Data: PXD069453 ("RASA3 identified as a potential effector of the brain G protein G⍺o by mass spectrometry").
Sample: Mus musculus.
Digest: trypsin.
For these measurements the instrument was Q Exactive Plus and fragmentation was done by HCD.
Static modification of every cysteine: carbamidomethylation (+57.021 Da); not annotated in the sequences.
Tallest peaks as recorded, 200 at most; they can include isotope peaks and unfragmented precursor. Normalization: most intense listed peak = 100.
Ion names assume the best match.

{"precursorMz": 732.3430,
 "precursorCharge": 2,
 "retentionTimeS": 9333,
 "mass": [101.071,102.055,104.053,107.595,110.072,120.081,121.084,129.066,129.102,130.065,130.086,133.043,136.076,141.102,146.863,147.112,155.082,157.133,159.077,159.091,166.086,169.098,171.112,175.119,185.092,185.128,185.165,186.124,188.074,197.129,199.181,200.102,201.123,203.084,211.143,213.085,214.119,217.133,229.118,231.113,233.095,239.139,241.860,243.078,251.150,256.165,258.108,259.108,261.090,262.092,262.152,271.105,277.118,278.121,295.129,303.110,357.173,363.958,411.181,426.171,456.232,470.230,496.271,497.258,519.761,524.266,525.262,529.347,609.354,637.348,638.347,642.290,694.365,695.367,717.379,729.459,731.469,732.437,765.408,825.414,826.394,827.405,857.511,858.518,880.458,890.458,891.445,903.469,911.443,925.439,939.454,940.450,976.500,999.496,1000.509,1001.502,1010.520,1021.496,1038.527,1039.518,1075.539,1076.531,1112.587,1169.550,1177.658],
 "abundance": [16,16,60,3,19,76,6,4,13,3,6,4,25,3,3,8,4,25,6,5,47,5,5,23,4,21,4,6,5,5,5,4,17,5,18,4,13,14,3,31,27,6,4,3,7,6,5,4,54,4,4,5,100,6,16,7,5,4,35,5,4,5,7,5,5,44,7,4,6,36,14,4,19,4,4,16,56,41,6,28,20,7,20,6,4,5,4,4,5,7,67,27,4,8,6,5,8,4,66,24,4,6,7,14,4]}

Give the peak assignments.
277.12 -> y2-H2O+ | 120.08 -> imm. F | 939.45 -> b8+ | 1038.53 -> b9+ | 104.05 -> imm. M | 261.09 -> internal-ME | 166.09 -> y1+ | 524.27 -> b4+ | 637.35 -> b5+ | 411.18 -> b3+ | 825.41 -> b7+ | 233.10 -> internal-ME-CO | 940.45 -> b8+ iso1 | 694.37 -> b6+ | 110.07 -> imm. H | 295.13 -> y2+ | 102.06 -> imm. E | 638.35 -> b5+ iso1 | 1169.55 -> b10+ | 214.12 -> internal-NV | 1010.52 -> a9+ | 251.15 -> internal-HL | 496.27 -> a4+ | 303.11 -> internal-GMN | 609.35 -> a5+ | 278.12 -> y2-H2O+ iso1 | 121.08 -> imm. F iso1 | 186.12 -> internal-NV-CO | 470.23 -> b8++ | 426.17 -> y3+ | 171.11 -> internal-LG | 519.76 -> b9++ | 695.37 -> b6+ iso1 | 133.04 -> imm. C(cam) | 262.09 -> internal-ME iso1 | 1021.50 -> b9-NH3+ | 243.08 -> internal-ME-H2O

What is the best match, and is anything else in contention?
LCHLLGMNVMEF
Match probability: 99%

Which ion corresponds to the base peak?
Ion: y2-H2O+. m/z: 277.118. Corresponds to the last 2 residues (EF), charge 1+ after loss of water.

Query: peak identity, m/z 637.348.
The peak at m/z 637.348 belongs to b5+, i.e. the first 5 residues (LCHLL), charge 1+.